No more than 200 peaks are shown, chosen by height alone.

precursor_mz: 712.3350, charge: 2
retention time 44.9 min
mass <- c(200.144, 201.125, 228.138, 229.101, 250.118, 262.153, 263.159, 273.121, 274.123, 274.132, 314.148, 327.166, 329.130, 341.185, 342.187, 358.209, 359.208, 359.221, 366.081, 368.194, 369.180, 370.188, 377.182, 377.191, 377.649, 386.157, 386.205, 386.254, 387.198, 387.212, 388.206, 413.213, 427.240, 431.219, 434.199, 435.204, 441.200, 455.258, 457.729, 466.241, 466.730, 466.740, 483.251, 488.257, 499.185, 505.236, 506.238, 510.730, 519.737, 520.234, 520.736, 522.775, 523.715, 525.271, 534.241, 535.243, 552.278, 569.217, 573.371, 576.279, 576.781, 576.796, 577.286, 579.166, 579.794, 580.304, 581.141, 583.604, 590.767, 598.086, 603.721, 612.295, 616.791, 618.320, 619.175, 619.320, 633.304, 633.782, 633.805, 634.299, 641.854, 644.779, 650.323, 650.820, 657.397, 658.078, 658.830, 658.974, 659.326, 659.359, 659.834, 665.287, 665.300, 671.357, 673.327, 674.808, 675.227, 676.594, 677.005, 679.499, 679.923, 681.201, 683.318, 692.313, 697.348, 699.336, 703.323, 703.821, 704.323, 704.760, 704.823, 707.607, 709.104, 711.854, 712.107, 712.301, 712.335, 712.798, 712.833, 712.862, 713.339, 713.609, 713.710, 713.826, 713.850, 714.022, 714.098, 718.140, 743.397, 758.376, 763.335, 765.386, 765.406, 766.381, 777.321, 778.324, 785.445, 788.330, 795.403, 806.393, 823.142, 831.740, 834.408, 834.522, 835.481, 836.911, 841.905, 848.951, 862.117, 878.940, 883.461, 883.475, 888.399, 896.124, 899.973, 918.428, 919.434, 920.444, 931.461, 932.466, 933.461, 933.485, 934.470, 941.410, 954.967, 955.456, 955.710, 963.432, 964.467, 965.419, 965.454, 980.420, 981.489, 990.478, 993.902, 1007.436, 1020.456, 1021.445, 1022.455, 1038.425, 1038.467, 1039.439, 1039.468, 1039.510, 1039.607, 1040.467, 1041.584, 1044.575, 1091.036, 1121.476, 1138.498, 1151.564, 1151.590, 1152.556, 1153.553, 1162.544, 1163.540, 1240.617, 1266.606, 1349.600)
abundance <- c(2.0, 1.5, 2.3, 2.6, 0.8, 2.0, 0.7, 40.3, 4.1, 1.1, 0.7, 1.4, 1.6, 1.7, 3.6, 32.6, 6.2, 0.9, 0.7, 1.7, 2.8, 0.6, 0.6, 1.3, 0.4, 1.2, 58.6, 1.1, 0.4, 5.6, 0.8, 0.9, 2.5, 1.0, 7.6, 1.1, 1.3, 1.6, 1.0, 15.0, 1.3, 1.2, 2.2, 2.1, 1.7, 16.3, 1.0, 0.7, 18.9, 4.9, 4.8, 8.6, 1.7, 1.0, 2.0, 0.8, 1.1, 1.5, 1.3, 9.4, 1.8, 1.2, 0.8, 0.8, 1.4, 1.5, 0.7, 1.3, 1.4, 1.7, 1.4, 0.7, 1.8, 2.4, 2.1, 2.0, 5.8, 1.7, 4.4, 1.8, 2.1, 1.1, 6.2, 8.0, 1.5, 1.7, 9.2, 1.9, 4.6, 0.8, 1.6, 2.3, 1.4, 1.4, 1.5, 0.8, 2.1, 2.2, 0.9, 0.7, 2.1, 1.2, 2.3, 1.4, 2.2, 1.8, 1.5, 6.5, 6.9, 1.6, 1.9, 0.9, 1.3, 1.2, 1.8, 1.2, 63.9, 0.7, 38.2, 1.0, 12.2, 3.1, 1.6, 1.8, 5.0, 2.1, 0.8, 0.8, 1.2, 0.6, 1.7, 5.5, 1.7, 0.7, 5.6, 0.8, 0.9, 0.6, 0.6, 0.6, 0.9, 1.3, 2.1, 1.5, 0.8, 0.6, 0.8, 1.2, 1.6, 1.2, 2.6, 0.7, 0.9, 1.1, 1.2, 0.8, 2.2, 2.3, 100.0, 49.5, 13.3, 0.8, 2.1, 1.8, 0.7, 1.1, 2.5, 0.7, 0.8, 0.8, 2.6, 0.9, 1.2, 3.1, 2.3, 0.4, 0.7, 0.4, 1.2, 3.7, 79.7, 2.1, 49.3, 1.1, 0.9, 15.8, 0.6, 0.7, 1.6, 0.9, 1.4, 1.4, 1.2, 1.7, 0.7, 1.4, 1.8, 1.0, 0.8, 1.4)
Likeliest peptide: SANIP[Oxidation]C[Carbamidomethyl]FLAGDSR (0.75)
Peak labels:
m/z 1038.467: y9
m/z 712.335: parent^2
m/z 386.205: b4
m/z 1039.468: y9 13C
m/z 273.121: b3
m/z 712.833: parent^2 13C
m/z 358.209: a4
m/z 519.737: y9^2
m/z 505.236: y5
m/z 1040.467: y9 13C2
m/z 713.339: parent^2 13C2
m/z 576.279: y10^2
m/z 434.199: y4
m/z 704.323: parent-NH3^2 13C
m/z 703.821: parent-NH3^2
m/z 633.304: y11^2
m/z 765.386: y7
m/z 520.234: y9^2 13C
m/z 520.736: y9^2 13C2
m/z 633.805: y11^2 13C
m/z 274.123: b3 13C
m/z 990.478: b9
m/z 369.180: b4-NH3
m/z 618.320: y6
m/z 920.444: b8 13C
m/z 919.434: b8
m/z 262.153: y2
m/z 534.241: int IP[Oxidation]C[Carbamidomethyl]F
m/z 619.320: y6 13C
m/z 704.823: parent-NH3^2 13C2
m/z 576.781: y10^2 13C
m/z 368.194: b4-H2O
m/z 703.323: parent-H2O^2
m/z 1151.564: y10
m/z 435.204: y4 13C
m/z 506.238: y5 13C
m/z 535.243: int IP[Oxidation]C[Carbamidomethyl]F 13C
m/z 577.286: y10^2 13C2
m/z 263.159: y2 13C
m/z 510.730: y9-H2O^2
m/z 1020.456: y9-H2O
m/z 377.182: y3
m/z 788.330: b7-H2O
m/z 1021.445: y9-NH3

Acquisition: Origin (species): Bos taurus. Conditions of this sample: material: feces; setting: rewilded free-ranging herd, forest and coastal foraging; extract: microbial cell protein, in-gel tryptic digest. The peptides result from digestion with trypsin. The experiment used timsTOF Pro as its mass spectrometer.